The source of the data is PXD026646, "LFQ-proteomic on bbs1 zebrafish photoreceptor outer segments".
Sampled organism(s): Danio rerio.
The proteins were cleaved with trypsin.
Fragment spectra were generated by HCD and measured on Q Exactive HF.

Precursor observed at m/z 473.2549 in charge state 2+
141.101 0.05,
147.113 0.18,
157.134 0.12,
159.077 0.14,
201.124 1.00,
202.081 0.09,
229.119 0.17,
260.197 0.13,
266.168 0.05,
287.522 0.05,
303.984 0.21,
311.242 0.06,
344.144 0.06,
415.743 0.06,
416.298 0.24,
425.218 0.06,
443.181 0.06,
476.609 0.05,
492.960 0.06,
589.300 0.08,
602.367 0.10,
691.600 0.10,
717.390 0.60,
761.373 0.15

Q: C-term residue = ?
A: Lysine, i.e. K.

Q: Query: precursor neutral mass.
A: Neutral mass: 944.495 Da; formula: (m/z − 1.00728) × 2.

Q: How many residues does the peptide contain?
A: 8 amino acid residues.

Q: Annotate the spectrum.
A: y_1 +K at 147.11; y_3 +IR at 416.30; y_4^2 +D at 266.17; y_5 +A at 602.37; y_6 +D at 717.39; y_7^2 +I at 415.74; b_2 +DI at 229.12; b_3 +D at 344.14; a_2 at 201.12

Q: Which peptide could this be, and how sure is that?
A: DIDADIRK (high)